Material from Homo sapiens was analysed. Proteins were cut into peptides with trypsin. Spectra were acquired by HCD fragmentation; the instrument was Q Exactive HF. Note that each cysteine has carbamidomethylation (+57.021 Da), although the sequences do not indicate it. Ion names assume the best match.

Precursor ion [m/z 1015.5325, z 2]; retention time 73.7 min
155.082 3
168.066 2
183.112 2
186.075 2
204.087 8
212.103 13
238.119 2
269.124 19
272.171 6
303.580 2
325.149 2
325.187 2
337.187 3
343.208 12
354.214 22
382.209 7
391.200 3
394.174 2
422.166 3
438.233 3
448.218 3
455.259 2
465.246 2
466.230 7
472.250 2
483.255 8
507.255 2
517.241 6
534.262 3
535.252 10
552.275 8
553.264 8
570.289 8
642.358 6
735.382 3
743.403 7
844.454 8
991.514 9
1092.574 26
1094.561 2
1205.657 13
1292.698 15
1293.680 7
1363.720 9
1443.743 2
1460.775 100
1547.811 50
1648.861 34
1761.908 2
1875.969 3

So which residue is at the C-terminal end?
The residue is arginine (R).

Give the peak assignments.
272.171 = y_2; 343.208 = y_3; 472.250 = y_4; 642.358 = y_6; 743.403 = y_7; 844.454 = y_8; 991.514 = y_9; 1092.574 = y_10; 1205.657 = y_11; 1292.698 = y_12; 1363.720 = y_13; 1460.775 = y_14; 1547.811 = y_15; 1648.861 = y_16; 1761.908 = y_17; 1875.969 = y_18; 155.082 = b_2; 269.124 = b_3; 382.209 = b_4; 483.255 = b_5; 570.289 = b_6; 1443.743 = y_14-NH3; 465.246 = b_5-H2O; 466.230 = b_5-NH3; 552.275 = b_6-H2O; 553.264 = b_6-NH3; 354.214 = a_4; 455.259 = a_5; 212.103 = int. PN; 325.187 = int. PNL

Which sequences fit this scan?
GPNLTSPASITFTTGLEAPR (0.99)

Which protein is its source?
Tenascin-X (TNXB, P22105), residues 3918 to 3937.

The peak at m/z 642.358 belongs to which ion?
m/z 642.358 is y_6: the last 6 residues (GLEAPR), charge 1+.